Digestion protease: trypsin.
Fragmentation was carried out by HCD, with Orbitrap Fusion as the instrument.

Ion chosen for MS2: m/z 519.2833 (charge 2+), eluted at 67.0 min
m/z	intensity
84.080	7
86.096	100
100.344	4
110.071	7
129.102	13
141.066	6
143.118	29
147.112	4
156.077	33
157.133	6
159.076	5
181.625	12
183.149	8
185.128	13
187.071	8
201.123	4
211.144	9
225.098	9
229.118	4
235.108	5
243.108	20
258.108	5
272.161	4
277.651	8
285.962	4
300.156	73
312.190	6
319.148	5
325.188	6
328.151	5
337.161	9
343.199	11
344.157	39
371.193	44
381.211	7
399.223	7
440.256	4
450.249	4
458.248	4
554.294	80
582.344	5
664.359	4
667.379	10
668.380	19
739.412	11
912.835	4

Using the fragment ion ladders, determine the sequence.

Precursor neutral mass is 1036.552 Da (m/z 519.2833, charge state 2+).

y ladder (C-terminus first), start = water + proton (19.018):
y1 156.077: +137.059 = H
y2 243.108: +87.031 = S
y3 344.157: +101.049 = T
y5 554.294: +210.137 = possibly L/I + P
y6 667.379: +113.085 = L/I
Subtract the last y ion from the whole peptide (MH+): 370.18 = a gap that this step does not resolve

b ions read from the N-terminal end; the starting point is a proton (1.007):
b? 187.071: +186.064 = possibly W, or A + D, or E + G
b? 300.156: +113.085 = L/I
b? 371.193: +71.037 = A

Combined: [186.064 Da]LAL[210.137 Da]TSH. These steps give only the mass of each gap. Any L could be I.

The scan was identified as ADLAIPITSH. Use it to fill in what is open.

186.064 = AD (calculated 186.064)
210.137 = PI (calculated 210.137)
Peptide mass: 1036.555 Da (calculated).

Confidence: 0.99
Peaks accounted for: 156.077 -> y1, 243.108 -> y2, 344.157 -> y3, 554.294 -> y5, 277.651 -> y5^2, 667.379 -> y6, 187.071 -> b2, 300.156 -> b3, 371.193 -> b4, 225.098 -> y2-H2O, 325.188 -> y6-H2O^2, 159.076 -> a2, 272.161 -> a3, 343.199 -> a4, 157.133 -> internal LA-CO, 183.149 -> internal IP-CO, 185.128 -> internal LA, 201.123 -> internal DL-CO, 211.144 -> internal IP, 229.118 -> internal DL, 312.190 -> internal PIT, 399.223 -> internal PITS, 86.096 -> L/I immonium, 110.071 -> H immonium